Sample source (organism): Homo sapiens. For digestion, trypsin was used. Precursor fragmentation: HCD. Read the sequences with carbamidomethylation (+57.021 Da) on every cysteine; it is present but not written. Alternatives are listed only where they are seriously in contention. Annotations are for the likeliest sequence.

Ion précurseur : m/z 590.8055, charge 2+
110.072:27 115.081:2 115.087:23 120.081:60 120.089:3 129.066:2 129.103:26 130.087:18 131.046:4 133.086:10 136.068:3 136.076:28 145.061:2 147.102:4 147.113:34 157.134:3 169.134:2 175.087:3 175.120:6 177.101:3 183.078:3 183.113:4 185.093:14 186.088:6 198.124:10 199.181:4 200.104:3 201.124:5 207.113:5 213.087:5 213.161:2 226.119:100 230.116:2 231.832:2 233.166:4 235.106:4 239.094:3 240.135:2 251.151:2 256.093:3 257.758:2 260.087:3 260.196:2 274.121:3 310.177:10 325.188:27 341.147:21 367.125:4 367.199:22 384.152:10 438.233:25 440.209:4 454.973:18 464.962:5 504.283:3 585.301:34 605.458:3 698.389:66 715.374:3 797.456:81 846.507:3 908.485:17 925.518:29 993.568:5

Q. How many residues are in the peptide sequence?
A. Number of residues: 10.

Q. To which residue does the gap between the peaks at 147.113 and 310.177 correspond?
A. The spacing of 163.064 matches tyrosine (Y), whose residue mass is 163.063.

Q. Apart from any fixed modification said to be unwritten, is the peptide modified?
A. Yes. Reportable: carbamylation on the N-terminus.

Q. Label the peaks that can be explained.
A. 147.11 = y1 +K; 310.18 = y2 +Y; 367.20 = y3 +G; 438.23 = y4 +A; 585.30 = y5 +F; 698.39 = y6 +L; 797.46 = y7 +V; 925.52 = y8 +Q; 256.09 = b2 +(+43.01)-DP; 384.15 = b3 +Q; 129.10 = y1-H2O; 130.09 = y1-NH3; 908.49 = y8-NH3; 367.13 = b3-NH3; 131.05 = a1; 129.07 = internal-AG; 198.12 = internal-PQ-CO; 213.16 = internal-VL; 226.12 = internal-PQ; 325.19 = internal-PQV; 120.08 = imm. F; 136.08 = imm. Y

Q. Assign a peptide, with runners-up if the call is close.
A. (+43.01)-DPQVLFAGYK [high, 99%]

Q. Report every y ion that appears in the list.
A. y1, y2, y3, y4, y5, y6, y7 and y8.

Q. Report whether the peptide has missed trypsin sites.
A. It has none.

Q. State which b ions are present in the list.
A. b2 and b3.

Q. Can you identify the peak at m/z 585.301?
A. m/z 585.301, ion y5, the last 5 residues (FAGYK), charge 1+.